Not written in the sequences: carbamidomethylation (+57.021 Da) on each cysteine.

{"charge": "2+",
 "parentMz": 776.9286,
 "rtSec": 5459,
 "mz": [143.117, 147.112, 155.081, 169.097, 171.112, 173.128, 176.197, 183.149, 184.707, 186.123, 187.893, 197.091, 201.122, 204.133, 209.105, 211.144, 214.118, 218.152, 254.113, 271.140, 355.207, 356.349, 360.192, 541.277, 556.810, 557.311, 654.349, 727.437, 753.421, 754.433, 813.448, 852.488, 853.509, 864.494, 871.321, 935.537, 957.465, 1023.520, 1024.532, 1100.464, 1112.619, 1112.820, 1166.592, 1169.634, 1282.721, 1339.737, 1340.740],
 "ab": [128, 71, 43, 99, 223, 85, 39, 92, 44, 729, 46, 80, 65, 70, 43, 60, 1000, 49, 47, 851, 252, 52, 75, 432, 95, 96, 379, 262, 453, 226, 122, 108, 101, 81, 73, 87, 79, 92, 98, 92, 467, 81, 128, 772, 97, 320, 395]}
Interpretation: NVGLGPYVVIGEHAK (prob. 0.99)
Modifications: none | Explained intensity: 78% | Backbone bonds with an ion: 11 of 14 | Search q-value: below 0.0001 | Residues the ladder does not order: N1-V2, P6-Y7, G11-E12
Explained peaks: {"y1": 147.112, "y2": 218.152, "y3": 355.207, "y5": 541.277, "y6": 654.349, "y7": 753.421, "y8": 852.488, "y10": 1112.619, "y10++": 556.810, "y11": 1169.634, "y12": 1282.721, "y13": 1339.737, "b2": 214.118, "b3": 271.140, "y2-NH3": 201.122, "b2-NH3": 197.091, "b3-NH3": 254.113, "a2": 186.123, "internal-GL-CO": 143.117, "internal-GP": 155.081, "internal-GL": 171.112, "internal-HA": 209.105, "internal-PYV": 360.192, "y10++ isotope": 557.311, "y13 isotope": 1340.740}

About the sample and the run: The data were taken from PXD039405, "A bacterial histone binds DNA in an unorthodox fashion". Experimental condition: organism: Bdellovibrio bacteriovorus; material: cells; extract: whole cell extract; method: Q Exactive, HCD, 120 min gradient. The protease here was trypsin. Fragmentation type: HCD.